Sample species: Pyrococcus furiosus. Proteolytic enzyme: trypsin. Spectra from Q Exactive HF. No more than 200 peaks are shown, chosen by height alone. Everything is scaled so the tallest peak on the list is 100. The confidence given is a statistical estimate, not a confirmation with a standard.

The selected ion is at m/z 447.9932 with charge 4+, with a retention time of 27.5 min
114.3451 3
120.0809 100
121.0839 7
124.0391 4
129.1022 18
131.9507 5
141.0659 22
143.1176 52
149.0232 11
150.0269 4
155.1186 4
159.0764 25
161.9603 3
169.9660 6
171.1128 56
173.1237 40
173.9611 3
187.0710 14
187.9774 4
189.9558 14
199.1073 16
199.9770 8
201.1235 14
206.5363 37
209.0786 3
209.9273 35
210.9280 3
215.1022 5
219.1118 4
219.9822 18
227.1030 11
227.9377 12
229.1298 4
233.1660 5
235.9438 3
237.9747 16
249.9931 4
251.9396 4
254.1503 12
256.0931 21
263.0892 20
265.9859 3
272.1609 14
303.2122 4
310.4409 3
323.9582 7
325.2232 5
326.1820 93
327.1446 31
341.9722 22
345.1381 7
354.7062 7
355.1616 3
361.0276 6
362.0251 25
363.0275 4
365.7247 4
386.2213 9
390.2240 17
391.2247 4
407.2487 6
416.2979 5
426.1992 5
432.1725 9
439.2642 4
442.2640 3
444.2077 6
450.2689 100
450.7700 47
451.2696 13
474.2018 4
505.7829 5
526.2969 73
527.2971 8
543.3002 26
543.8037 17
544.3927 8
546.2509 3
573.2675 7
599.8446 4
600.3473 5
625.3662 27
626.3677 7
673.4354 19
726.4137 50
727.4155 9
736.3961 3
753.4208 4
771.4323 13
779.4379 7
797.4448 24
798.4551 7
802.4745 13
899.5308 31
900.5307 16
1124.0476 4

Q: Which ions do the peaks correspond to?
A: y2 +RK at 303.2122, y3 +L at 416.2979, y4 +K at 544.3927, y5 +E at 673.4354, y6 +E at 802.4745, y7 +P at 899.5308, y7++ at 450.2689, y9++ +GE at 543.3002, y10++ +I at 599.8446, b2 +VD at 215.1022, b5 +GTA at 444.2077, y1-H2O at 129.1022, y8-H2O++ at 505.7829, b4-H2O at 355.1616, b5-H2O at 426.1992, b6-H2O at 573.2675, internal-DGTA at 345.1381, internal-PEEKLR at 753.4208, imm F at 120.0809, imm F iso1 at 121.0839, y7++ iso1 at 450.7700, y7++ iso2 at 451.2696, y9++ iso1 at 543.8037, y10++ iso1 at 600.3473, y7 iso1 at 900.5307

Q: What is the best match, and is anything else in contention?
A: VDGTAFIGEPEEKLRK [very high, 99%]

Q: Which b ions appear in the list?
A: b2 and b5.